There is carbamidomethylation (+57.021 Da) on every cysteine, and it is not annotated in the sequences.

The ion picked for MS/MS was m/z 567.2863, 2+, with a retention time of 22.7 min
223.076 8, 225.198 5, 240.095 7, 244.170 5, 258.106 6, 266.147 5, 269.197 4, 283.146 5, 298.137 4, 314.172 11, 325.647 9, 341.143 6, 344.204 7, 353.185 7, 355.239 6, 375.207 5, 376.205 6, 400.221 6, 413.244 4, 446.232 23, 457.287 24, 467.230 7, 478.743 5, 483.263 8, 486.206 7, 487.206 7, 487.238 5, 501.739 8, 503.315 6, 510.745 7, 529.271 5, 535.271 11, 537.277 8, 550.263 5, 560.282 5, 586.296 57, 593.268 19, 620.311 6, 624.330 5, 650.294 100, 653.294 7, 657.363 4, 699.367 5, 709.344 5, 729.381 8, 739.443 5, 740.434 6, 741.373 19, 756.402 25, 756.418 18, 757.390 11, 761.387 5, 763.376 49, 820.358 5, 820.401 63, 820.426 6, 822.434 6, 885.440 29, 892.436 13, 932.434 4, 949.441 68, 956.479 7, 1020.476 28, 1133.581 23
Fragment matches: {"b3": 314.172, "y6^2": 325.647, "b4-H2O": 353.185, "y4": 446.232, "y10-CH4SO^2": 478.743, "y10-H2O^2": 501.739, "y10^2": 510.745, "y5-CH4SO": 529.271, "y6-CH4SO": 586.296, "y5": 593.268, "b7-CH4SO": 624.330, "y6": 650.294, "b8-H2O": 741.373, "y8-CH4SO": 756.402, "y7": 763.376, "y8": 820.401, "y9-CH4SO": 885.440, "y9": 949.441, "y10-CH4SO": 956.479, "y10": 1020.476}
Peptide call: LAEGLGM(ox)AAER
Estimated confidence: very high
Chemical formula: C46H80N14O17S
Calculated mass: 1132.5547 Da
Intensity explained: 63%
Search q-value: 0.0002
Protein: Acetolactate synthase (CCNA_00397, A0A0H3C5S6)
Location: 475-485
Species: Caulobacter vibrioides
Observed mass: 1132.558 Da
Stretches of unproven order: A8-R11

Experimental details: Derived from Caulobacter vibrioides NA1000. Digestion enzyme: trypsin. Note that the instrument was timsTOF Pro.